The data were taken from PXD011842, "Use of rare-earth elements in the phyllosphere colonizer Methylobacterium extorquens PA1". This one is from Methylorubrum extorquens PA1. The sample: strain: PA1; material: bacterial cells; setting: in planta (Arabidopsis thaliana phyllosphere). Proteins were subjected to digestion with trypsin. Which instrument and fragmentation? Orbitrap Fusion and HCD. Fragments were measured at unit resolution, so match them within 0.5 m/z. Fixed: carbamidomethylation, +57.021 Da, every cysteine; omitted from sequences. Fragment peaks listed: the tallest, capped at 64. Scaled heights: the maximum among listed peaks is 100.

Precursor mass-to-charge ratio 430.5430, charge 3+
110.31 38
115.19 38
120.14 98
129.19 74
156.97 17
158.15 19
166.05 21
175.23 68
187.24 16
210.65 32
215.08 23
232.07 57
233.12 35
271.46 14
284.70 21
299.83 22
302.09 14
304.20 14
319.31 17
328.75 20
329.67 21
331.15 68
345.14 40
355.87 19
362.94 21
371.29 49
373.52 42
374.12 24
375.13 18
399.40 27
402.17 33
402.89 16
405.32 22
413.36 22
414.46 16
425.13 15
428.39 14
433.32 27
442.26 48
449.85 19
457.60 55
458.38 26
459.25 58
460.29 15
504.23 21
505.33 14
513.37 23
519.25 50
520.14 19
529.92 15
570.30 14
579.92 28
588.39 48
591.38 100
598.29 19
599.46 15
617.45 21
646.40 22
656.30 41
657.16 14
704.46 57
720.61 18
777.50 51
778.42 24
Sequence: GGGGFHGGGFQVGR (99%)
Modified residues: none; Formula: C56H80N20O16; Calculated mass: 1288.6061 Da; Precursor error: +0.8 ppm; Intensity explained: 37%; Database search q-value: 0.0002; Neutral mass: 1288.607 Da; Order not fixed by the main ion series: G3-F5, G8-F10
Peak labels:
110.31 → imm H
115.19 → b2
120.14 → imm F
158.15 → y1-NH3
175.23 → y1
232.07 → y2
331.15 → y3
457.60 → y9++
459.25 → y4
460.29 → y4 isotope
513.37 → b6
529.92 → b12++
570.30 → b7
588.39 → y12++ or y5-H2O
646.40 → y6-NH3
720.61 → y7
777.50 → y8
778.42 → y8 isotope